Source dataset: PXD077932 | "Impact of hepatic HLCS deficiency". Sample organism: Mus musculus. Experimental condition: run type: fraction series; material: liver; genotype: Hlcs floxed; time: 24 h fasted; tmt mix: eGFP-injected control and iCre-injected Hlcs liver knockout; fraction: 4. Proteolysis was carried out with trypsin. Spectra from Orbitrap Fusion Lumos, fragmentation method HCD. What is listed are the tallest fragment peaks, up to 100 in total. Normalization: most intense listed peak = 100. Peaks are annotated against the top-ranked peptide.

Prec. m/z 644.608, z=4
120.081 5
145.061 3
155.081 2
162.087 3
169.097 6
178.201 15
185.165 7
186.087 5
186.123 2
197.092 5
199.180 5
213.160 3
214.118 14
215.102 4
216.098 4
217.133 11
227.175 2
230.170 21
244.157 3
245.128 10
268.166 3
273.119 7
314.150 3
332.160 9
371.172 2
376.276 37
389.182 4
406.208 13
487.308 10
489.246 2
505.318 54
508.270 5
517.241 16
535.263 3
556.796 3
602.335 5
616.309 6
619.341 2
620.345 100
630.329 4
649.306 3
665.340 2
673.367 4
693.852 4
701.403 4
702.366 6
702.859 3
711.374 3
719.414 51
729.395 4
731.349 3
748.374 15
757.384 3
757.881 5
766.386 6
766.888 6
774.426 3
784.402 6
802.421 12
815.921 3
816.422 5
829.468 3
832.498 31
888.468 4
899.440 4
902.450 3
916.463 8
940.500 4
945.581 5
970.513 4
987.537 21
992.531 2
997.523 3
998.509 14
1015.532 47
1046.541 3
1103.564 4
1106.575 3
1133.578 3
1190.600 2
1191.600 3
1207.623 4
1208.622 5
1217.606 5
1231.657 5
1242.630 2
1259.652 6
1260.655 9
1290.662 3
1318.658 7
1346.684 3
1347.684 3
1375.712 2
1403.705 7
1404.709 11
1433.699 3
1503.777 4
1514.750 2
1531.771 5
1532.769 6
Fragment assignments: y1 = 376.276; y2 = 505.318; y3 = 620.345; y4 = 719.414; y5 = 832.498; y6 = 945.581; b2 = 214.118; b6 = 748.374; b8 = 902.450; b9 = 1015.532; b9^2+ = 508.270; b10^2+ = 556.796; b11 = 1259.652; b11^2+ = 630.329; b12 = 1346.684; b13 = 1403.705; b14 = 1531.771; b14^2+ = 766.386; b15^2+ = 815.921; y2-H2O = 487.308; y2-H2O^2+ = 244.157; y3-H2O = 602.335; y4-H2O = 701.403; b2-NH3 = 197.092; b6-NH3 = 731.349; b9-H2O = 997.523; b9-NH3 = 998.509; b11-NH3 = 1242.630; b14-NH3 = 1514.750; b14-H2O^2+ = 757.384; a2 = 186.123; a9 = 987.537; a11 = 1231.657; a13 = 1375.712; a14 = 1503.777; internal SG = 145.061; internal PG = 155.081; internal VL-CO = 185.165; internal GQ = 186.087; internal LL-CO = 199.180; internal VL = 213.160; internal VD = 215.102; internal NT = 216.098; internal PF-CO = 217.133; internal LL = 227.175; internal PF = 245.128; internal PGL = 268.166; internal SGQ = 273.119; internal PFS-H2O = 314.150; internal PFS = 332.160; internal PFSG = 389.182; internal PFSGQ = 517.241; internal TNYR = 535.263; internal PFSGQV = 616.309; F immonium = 120.081; intact tag = 230.170; b14-H2O^2+ 13C = 757.881; b14^2+ 13C = 766.888; b11 13C = 1260.655; b12 13C = 1347.684; b13 13C = 1404.709; b14 13C = 1532.769
First choice: VNTNYRPGLPFSGQVLLVDEK[TMT6plex]
Reliability: confident
Competing matches: none close
PTMs: a TMT 6/10/11-plex tag on K21
Formula: C114[13C]4H188N29[15N]O34
Cleavages seen: 15 of 20
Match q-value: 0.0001
Protein: Pregnancy zone protein (Pzp, Q61838)
Protein positions: 354-374
Residues whose order the peaks leave open: V1-N2, T3-R6, P7-G8